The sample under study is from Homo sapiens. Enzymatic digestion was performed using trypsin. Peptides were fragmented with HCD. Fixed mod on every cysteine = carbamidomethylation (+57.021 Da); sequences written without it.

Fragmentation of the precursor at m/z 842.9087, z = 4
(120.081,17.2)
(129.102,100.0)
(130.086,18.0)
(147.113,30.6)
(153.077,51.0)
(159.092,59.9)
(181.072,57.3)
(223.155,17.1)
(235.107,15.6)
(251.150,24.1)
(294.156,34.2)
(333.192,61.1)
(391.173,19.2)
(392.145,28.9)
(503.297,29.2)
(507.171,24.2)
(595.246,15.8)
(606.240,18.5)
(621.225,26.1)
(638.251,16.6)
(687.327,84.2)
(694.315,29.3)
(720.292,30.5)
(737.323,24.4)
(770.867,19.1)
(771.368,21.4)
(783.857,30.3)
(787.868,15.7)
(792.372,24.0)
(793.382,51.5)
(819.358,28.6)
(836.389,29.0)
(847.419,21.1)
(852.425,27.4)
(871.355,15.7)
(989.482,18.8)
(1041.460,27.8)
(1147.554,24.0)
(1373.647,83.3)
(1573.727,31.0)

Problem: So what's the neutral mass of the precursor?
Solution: It is 3367.606 Da, since (m/z − 1.00728) × 4 gives that value.

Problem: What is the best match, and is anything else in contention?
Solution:
1. [+43.0058]-HLNDDVVKIDFEDVIAEPEGTHSFDGIWK [very high]

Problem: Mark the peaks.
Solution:
y1: 147.113
y2: 333.192
y4: 503.297
y7: 852.425
y8: 989.482
y10: 1147.554
y12: 1373.647
y12^2+: 687.327
y14: 1573.727
b1: 181.072
b2: 294.156
b5: 638.251
b6: 737.323
b7: 836.389
b13^2+: 792.372
y1-H2O: 129.102
y1-NH3: 130.086
b3-NH3: 391.173
b5-NH3: 621.225
b6-NH3: 720.292
b7-NH3: 819.358
b13-NH3^2+: 783.857
a1: 153.077
internal SF: 235.107
internal DFE: 392.145
internal DFED: 507.171
immonium F: 120.081
immonium W: 159.092

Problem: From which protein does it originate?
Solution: Caveolin-1 (CAV1, Q03135), residues 58 to 86.

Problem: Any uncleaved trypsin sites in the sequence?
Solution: The enzyme failed to cut after K8, giving a count of 1.